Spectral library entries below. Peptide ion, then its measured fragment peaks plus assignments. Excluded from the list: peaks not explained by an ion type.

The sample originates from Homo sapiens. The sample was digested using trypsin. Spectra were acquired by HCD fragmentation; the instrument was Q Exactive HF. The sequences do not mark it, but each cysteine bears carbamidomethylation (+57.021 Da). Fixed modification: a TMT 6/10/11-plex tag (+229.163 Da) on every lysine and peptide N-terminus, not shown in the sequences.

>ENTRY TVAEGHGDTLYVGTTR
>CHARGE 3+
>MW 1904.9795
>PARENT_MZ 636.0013
110.072   100.0 (imm H)
112.087   3.0 (imm R-NH3)
136.076   8.8 (imm Y)
158.092   4.6 (y1-NH3+)
167.093   12.4 (internal GH-CO)
175.119   15.6 (y1+)
195.088   8.8 (internal GH)
230.170   13.4 (tag ion)
259.140   6.4 (y2-NH3+)
274.104   3.4 (internal GDT)
303.223   2.8 (a1+)
310.114   4.1 (internal HGD)
331.216   10.4 (b1+)
367.136   4.5 (internal GHGD)
402.291   5.8 (a2+)
412.726   10.9 (b6++)
417.209   6.0 (y4-NH3+)
430.286   21.0 (b2+)
434.236   13.7 (y4+)
441.238   6.4 (b7++)
489.746   6.2 (b8-H2O++)
498.751   28.2 (b8++)
501.323   21.5 (b3+)
533.304   15.5 (y5+)
540.270   19.2 (b9-H2O++)
549.275   6.8 (b9++)
602.371   10.4 (a4+)
630.366   33.7 (b4+)
659.393   2.9 (a5+)
669.378   3.1 (b5-H2O+)
687.387   56.7 (b5+)
696.367   23.2 (y6+)
809.451   13.0 (y7+)
910.499   18.0 (y8+)
1025.525   7.7 (y9+)
1064.536   3.6 (y10-H2O+)
1082.547   21.2 (y10+)
END
Assignment confidence: 99%

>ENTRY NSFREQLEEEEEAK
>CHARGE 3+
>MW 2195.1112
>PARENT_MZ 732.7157
112.087   8.0 (imm R-NH3)
120.081   11.1 (imm F)
230.170   100.0 (tag ion)
344.213   12.3 (b1+)
367.710   7.6 (b4++)
376.275   53.1 (y1+)
431.245   9.8 (b2+)
447.312   32.8 (y2+)
576.356   12.2 (y3+)
578.313   7.9 (b3+)
617.325   8.3 (b8++)
681.846   6.3 (b9++)
705.398   10.8 (y4+)
717.387   10.8 (b4-NH3+)
746.367   7.1 (b10++)
810.889   9.1 (b11++)
834.438   7.2 (y5+)
846.429   10.2 (b5-NH3+)
875.408   7.5 (b12++)
974.489   11.0 (b6-NH3+)
END
Assignment confidence: 99%